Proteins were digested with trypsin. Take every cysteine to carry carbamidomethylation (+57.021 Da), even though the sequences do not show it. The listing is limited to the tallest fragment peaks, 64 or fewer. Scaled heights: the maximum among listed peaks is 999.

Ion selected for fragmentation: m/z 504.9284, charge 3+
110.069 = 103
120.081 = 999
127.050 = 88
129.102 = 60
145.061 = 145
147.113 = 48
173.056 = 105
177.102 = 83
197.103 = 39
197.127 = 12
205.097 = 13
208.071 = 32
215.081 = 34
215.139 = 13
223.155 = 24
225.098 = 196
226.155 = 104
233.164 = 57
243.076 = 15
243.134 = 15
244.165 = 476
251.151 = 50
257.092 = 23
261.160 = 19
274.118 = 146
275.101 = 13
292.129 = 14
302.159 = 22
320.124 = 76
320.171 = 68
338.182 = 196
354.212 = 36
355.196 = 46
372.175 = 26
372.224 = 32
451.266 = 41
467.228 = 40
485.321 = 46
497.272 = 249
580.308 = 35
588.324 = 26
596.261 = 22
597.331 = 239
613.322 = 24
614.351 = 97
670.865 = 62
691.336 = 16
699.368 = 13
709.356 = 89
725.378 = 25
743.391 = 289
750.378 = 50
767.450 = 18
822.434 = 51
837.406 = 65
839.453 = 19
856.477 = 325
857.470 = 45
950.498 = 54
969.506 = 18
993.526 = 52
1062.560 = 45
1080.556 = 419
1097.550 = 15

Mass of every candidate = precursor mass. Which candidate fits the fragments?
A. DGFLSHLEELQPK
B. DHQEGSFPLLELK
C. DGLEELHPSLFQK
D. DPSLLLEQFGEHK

A, namely DGFLSHLEELQPK.

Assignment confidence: 99%
What each peak is:
mz,ion
147.113,y1
244.165,y2
372.224,y3
614.351,y5
743.391,y6
856.477,y7
497.272,y8²⁺
597.331,y10²⁺
670.865,y11²⁺
699.368,y12²⁺
173.056,b2
320.124,b3
129.102,y1-H2O
226.155,y2-H2O
354.212,y3-H2O
355.196,y3-NH3
725.378,y6-H2O
839.453,y7-NH3
1062.560,y9-H2O
588.324,y10-H2O²⁺
145.061,a2
292.129,a3
177.102,int(GF-CO)
197.103,int(SH-CO)
205.097,int(GF)
215.139,int(LE-CO)
223.155,int(HL-CO)
225.098,int(SH)
233.164,int(FL-CO)
243.134,int(LE)
251.151,int(HL)
261.160,int(FL)
320.171,int(LSH-H2O)
338.182,int(LSH)
372.175,int(LEE)
451.266,int(LSHL)
467.228,int(SHLE)
110.069,imm. H
120.081,imm. F